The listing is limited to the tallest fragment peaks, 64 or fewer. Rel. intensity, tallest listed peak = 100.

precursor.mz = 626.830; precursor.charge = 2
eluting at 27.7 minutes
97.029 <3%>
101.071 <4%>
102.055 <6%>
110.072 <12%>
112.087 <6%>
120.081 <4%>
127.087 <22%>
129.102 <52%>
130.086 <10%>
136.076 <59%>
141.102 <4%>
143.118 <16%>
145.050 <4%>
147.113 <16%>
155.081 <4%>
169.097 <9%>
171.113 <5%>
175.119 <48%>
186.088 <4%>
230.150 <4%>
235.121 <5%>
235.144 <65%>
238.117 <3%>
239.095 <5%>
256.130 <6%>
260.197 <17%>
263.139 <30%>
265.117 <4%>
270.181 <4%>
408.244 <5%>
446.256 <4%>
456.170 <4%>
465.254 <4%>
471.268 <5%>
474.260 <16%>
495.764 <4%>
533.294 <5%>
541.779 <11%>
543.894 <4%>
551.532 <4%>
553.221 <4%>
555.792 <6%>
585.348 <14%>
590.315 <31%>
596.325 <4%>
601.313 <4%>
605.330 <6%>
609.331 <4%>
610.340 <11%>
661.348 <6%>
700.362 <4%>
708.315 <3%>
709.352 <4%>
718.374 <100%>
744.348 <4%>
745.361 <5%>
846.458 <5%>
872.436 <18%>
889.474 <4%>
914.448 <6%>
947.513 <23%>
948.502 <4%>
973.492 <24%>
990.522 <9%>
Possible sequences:
1. (+43.01)-VYTKGAGSGELK: 99%
Molecular formula: C54H89N15O19 | Explained intensity: 46% | From protein: Filamin-A (FLNA, P21333) | Protein's organism: Homo sapiens | Precursor neutral mass: 1251.645 Da | Residues whose order the peaks leave open: G9-E10
Peak annotations: [(147.11, "y1"), (260.20, "y2"), (446.26, "y4"), (533.29, "y5"), (590.32, "y6"), (661.35, "y7"), (718.37, "y8"), (846.46, "y9"), (947.51, "y10"), (474.26, "y10++"), (555.79, "y11++"), (129.10, "y1-H2O"), (130.09, "y1-NH3"), (700.36, "y8-H2O"), (465.25, "y10-H2O++"), (186.09, "internal GAG"), (102.06, "E immonium"), (136.08, "Y immonium")]

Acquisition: The sample was obtained from Homo sapiens. The sample: material: saphenous vein tissue; clinical group: normal saphenous vein; extract: 4 M guanidine hydrochloride extract. The protein sample was treated with trypsin for digestion. For these spectra the fragmentation method was HCD.